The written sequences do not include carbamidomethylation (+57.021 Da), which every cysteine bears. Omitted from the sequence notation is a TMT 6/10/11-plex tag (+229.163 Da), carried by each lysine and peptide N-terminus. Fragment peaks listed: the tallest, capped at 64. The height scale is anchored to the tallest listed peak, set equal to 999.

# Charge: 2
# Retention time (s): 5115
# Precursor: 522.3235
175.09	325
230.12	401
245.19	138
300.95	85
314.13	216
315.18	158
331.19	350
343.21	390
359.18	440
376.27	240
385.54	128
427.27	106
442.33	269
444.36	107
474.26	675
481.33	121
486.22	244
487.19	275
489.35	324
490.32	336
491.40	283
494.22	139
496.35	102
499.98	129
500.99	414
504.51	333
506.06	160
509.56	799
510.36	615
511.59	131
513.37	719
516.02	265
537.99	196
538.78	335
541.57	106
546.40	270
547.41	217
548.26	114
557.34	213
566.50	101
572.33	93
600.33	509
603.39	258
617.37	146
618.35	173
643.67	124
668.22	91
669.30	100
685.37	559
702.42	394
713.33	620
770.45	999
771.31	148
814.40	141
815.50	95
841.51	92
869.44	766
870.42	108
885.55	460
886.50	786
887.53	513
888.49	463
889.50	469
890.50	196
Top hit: EQLLGVR (98%)
Modified residues: only the fixed ones | Elemental formula: C43[13C]4H83N12[15N]O13 | Monoisotopic mass: 1042.6338 Da | Mass error: -1.3 ppm | Backbone bonds with an ion: 6 of 6 | Source protein: Hexokinase HKDC1 (Hkdc1, Q91W97) | Protein positions: 482-488 | Measured neutral mass: 1042.632 Da | Order taken from the database: none
Peak labels: 175.09 -> y1, 444.36 -> y4, 557.34 -> y5, 685.37 -> y6, 343.21 -> y6++, 359.18 -> b1, 487.19 -> b2, 600.33 -> b3, 713.33 -> b4, 770.45 -> b5, 869.44 -> b6, 314.13 -> y3-NH3, 427.27 -> y4-NH3, 572.33 -> a3, 841.51 -> a6, 331.19 -> y3 or a1, 513.37 -> precursor-H2O++, 771.31 -> b5 M+1, 870.42 -> b6 M+1

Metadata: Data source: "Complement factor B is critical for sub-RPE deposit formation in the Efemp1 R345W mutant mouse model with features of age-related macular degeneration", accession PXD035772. The biological material was derived from Mus musculus. For digestion, trypsin was used. Fragmentation by CID; spectra measured on Orbitrap Fusion Lumos. Fragment masses are of low resolution, good to about 0.5 m/z.